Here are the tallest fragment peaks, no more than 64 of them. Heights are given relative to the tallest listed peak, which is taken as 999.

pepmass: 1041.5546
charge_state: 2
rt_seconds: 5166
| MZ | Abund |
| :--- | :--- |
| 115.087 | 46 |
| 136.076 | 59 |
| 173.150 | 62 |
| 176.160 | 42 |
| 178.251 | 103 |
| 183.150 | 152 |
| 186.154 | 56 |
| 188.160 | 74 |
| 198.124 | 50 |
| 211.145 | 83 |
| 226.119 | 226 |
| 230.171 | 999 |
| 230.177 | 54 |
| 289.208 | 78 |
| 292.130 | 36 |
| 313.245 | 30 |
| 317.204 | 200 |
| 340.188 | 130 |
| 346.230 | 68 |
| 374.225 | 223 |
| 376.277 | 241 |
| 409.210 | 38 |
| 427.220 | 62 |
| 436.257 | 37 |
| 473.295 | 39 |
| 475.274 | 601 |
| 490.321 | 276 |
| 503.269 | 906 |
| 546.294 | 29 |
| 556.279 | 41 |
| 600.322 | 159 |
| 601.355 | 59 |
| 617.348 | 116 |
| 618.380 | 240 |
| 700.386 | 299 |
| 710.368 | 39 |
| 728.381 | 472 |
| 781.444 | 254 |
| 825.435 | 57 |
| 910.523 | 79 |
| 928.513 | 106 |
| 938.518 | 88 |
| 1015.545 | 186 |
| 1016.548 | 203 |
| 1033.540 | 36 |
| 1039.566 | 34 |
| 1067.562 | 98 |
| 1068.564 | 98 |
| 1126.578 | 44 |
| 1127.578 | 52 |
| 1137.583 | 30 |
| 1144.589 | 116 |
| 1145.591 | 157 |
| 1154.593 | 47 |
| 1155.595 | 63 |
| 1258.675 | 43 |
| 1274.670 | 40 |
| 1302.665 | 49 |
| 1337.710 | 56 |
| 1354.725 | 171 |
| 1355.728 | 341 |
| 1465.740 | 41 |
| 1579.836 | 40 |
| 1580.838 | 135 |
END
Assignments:
imm Y	136.08
int. PI-CO	183.15
int. PQ-CO	198.12
int. PI	211.15
int. PQ	226.12
whole tag	230.17
a1	289.21
int. YQ	292.13
b1	317.20
int. PIE	340.19
a2	346.23
b2	374.23
y1	376.28
int. PIES	427.22
int. PQPI	436.26
y2-NH3	473.30
a3	475.27
y2	490.32
b3	503.27
b4	600.32
y3-NH3	601.36
y3	618.38
a5	700.39
b5-H2O	710.37
b5	728.38
y4	781.44
b6	825.44
a7	910.52
y5	928.51
b7	938.52
y6	1015.55
y6 13C	1016.55
a8	1039.57
b8	1067.56
b8 13C	1068.56
y7-H2O	1126.58
y7-H2O 13C	1127.58
y7	1144.59
y7 13C	1145.59
b9	1154.59
b9 13C	1155.60
y9-NH3	1337.71
y9	1354.73
y11	1579.84
Possible sequences:
  (tmt)-SGEPQPIESFYQNK(tmt) (confidence 0.99)
Theoretical neutral mass: 2081.0835 Da | Precursor error: +5.3 ppm | Cleavages seen: 13 of 13 | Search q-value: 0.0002 | Protein match: ATP-dependent endonuclease of the OLD family-like protein (Dhaf_4449, B8FVQ2) | Observed mass: 2081.095 Da | Stretches of unproven order: none

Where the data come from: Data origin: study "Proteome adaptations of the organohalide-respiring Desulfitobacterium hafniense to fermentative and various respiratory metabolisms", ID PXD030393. Species: Desulfitobacterium hafniense DCB-2. Proteins were proteolysed with trypsin. Data were collected with HCD fragmentation on Orbitrap Fusion Lumos.